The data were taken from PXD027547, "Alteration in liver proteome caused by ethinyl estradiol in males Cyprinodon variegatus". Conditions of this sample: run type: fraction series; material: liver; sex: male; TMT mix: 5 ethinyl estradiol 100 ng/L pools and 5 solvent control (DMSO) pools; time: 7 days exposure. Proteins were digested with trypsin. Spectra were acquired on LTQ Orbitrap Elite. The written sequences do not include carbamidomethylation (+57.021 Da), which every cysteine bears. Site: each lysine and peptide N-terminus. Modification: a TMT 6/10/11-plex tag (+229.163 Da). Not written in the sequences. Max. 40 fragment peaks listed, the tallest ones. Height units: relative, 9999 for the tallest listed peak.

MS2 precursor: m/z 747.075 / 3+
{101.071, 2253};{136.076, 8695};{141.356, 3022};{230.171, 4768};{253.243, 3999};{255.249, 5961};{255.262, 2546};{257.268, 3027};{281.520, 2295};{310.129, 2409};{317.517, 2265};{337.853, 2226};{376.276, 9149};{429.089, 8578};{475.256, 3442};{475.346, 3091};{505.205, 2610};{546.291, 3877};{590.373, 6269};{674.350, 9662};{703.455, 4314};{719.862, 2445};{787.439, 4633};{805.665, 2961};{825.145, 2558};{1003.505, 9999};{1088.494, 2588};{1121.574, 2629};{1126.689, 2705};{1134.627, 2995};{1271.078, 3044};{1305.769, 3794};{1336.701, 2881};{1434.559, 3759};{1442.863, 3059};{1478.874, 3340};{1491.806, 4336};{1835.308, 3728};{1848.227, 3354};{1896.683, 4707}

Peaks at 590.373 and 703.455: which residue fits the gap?
The residue mass of leucine or isoleucine (L/I) is 113.084, which matches the gap of 113.082.

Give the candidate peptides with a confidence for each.
MNAQLSEYQELLDVK, 99%

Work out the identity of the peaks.
immonium Q (101.071) | immonium Y (136.076) | intact tag (230.171) | y1 (376.276) | b2 (475.256) | y2 (475.346) | b3 (546.291) | y3 (590.373) | b4 (674.350) | y4 (703.455) | b5 (787.439) | b7 (1003.505)